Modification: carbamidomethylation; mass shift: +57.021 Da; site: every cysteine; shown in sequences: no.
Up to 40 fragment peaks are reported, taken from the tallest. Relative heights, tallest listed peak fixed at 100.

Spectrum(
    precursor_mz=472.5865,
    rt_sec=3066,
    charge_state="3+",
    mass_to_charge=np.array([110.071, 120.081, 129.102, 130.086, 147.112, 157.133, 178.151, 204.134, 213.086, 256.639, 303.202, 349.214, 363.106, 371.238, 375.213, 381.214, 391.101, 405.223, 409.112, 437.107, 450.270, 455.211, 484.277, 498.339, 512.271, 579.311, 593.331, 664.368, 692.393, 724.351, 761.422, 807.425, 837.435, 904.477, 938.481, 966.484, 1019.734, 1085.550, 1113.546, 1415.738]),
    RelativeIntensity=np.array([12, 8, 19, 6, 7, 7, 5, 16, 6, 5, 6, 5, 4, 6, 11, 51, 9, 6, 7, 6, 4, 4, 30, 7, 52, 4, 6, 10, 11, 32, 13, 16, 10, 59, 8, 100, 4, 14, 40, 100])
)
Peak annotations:
110.071  immonium H
120.081  immonium F
129.102  y1-H2O
130.086  y1-NH3
147.112  y1
204.134  y2
213.086  PD internal
256.639  b4++
303.202  y3
375.213  b3
450.270  y4
455.211  PDLE internal
484.277  a4
512.271  b4
579.311  y5
692.393  y6
724.351  b6
807.425  y7
837.435  b7
904.477  y8
938.481  a8
966.484  b8
1085.550  a9
1113.546  b9
1415.738  precursor
Shortlist:
1. RAFHPDLEFVGK, confident
Formula: C66H98N18O17
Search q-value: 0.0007
Measured neutral mass: 1414.738 Da

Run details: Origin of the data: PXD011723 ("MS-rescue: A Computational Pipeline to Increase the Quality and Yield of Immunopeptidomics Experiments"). The material is from Homo sapiens. The peptides were measured without protease digestion. Recorded on Orbitrap Fusion Lumos.